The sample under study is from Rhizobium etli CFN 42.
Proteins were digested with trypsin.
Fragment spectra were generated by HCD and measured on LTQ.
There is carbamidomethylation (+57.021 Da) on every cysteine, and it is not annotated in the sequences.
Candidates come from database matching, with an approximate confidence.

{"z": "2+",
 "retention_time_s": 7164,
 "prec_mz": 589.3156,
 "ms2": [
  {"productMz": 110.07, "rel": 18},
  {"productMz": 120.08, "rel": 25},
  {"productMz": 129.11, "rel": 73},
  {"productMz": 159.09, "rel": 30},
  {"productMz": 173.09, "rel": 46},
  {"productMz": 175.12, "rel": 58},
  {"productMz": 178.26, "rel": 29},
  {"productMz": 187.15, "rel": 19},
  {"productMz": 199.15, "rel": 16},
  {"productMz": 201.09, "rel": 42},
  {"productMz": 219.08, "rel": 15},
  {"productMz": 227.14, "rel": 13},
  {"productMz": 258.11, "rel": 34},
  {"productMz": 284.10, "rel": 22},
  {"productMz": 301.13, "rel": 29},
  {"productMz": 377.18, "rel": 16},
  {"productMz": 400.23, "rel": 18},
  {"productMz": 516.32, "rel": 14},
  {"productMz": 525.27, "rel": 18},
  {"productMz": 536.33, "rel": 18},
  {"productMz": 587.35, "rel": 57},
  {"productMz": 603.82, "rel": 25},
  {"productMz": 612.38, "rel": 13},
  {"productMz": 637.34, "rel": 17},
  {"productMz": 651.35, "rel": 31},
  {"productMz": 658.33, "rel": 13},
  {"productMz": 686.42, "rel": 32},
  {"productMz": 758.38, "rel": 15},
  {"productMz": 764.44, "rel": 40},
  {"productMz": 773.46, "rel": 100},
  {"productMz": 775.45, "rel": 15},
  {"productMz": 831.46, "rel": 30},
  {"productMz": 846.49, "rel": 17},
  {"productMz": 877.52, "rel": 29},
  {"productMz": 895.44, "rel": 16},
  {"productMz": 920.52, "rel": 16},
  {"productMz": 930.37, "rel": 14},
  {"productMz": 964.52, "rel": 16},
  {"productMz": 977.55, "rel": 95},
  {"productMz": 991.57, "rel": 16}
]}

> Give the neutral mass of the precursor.
From (m/z − 1.00728) × 2 we get 1176.617 Da.

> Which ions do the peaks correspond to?
Imm-F: 120.08
a(2): 173.09
y(1): 175.12
b(2): 201.09
b(3): 258.11
y(4): 516.32
y(5): 587.35
y(6): 686.42
y(7): 773.46
y(8): 920.52
y(9): 977.55

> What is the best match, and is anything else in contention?
#1 AEGFSVAEIVR - 99%

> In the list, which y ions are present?
y1, y4, y5, y6, y7, y8 and y9.

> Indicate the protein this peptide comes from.
Dihydrodipicolinate synthase protein (dapAf2, Q2JZ58), residues 143 to 153.